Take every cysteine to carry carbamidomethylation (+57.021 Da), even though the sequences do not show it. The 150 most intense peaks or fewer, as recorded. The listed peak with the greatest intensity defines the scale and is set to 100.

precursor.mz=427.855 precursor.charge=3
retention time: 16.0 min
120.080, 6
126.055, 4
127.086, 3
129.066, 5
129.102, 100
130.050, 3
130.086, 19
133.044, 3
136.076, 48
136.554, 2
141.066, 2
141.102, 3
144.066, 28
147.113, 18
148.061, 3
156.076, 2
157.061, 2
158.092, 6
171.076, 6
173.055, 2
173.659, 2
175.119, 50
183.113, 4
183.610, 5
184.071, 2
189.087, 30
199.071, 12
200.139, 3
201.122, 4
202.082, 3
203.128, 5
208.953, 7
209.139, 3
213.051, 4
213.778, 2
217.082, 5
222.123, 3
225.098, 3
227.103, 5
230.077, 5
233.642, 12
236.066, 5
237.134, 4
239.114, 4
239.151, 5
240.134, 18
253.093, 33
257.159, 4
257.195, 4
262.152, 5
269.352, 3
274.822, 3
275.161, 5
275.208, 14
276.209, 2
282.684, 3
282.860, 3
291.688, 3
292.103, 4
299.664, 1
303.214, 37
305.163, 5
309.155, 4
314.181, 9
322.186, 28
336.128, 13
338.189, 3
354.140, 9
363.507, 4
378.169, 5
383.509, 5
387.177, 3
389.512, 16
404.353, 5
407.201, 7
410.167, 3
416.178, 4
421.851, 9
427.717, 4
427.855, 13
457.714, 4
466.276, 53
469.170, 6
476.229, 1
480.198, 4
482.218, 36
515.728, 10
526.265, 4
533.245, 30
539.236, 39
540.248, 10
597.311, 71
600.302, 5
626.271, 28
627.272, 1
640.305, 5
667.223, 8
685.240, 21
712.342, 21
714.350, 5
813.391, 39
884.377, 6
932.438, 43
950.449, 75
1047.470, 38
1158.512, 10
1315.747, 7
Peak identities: 136.08 [Y immonium], 158.09 [y1-NH3], 175.12 [y1], 189.09 [a2], 199.07 [b2-H2O], 217.08 [b2], 225.10 [int. DH-CO], 233.64 [y3++], 239.11 [int. HT], 253.09 [int. DH], 303.21 [y2], 336.13 [int. TDH-H2O], 354.14 [int. TDH], 389.51 [y9+++], 407.20 [y6++], 421.85 [prec-H2O+++], 427.86 [prec+++], 466.28 [y3], 469.17 [b4], 533.25 [y8++], 597.31 [y4], 667.22 [b6-H2O], 685.24 [b6], 712.34 [y5], 813.39 [y6], 932.44 [y7-H2O], 950.45 [y7], 1047.47 [y8-H2O]
Top candidate: DTDHTDMYKR, probability 99%
Modifications: none
Elemental formula: C52H80N16O20S
Monoisotopic mass: 1280.5456 Da
Cleavages seen: 9 of 9
Protein match: Uncharacterized protein (PF3D7_1434400, Q8ILC0)
Order not fixed by the main ion series: none

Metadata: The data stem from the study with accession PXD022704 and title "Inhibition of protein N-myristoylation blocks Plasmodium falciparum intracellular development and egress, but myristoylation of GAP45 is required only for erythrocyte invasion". The sample under study is from Plasmodium falciparum 3D7. Proteolysis: trypsin. Instrument of acquisition: Q Exactive.